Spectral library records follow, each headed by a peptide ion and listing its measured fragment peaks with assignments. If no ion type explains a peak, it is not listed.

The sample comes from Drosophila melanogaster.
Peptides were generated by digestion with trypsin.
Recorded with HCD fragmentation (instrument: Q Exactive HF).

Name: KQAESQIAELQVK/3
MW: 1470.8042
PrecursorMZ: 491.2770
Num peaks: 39
101.071 50 Imm-Q
102.055 31 Imm-E
120.081 42 b(2)-H2O++
129.102 87 y(1)-H2O
130.086 27 y(1)-NH3
147.113 47 y(1)
173.092 24 int AE-CO
198.087 12 int SQ-H2O
200.140 10 int QV-CO
201.087 41 int AE
216.098 24 int SQ
228.134 11 int QV
239.151 8 b(2)-H2O
240.133 9 b(2)-NH3
242.150 35 int QI
246.181 33 y(2)
257.161 8 b(2)
314.171 25 int IAE
328.198 9 b(3)
353.182 20 int ELQ-H2O
356.229 14 y(3)-H2O
357.211 19 y(3)-NH3
371.194 18 int ELQ
374.241 14 y(3)
416.176 9 int QAES
439.231 9 b(4)-H2O
442.229 17 int QIAE
457.241 24 b(4)
487.323 43 y(4)
526.265 16 b(5)-H2O
544.277 19 b(5)
598.360 8 y(5)-H2O
616.367 44 y(5)
654.317 14 b(6)-H2O
655.307 21 b(6)-NH3
672.331 66 b(6)
687.404 100 y(6)
785.416 9 b(7)
800.487 17 y(7)
How sure: near certain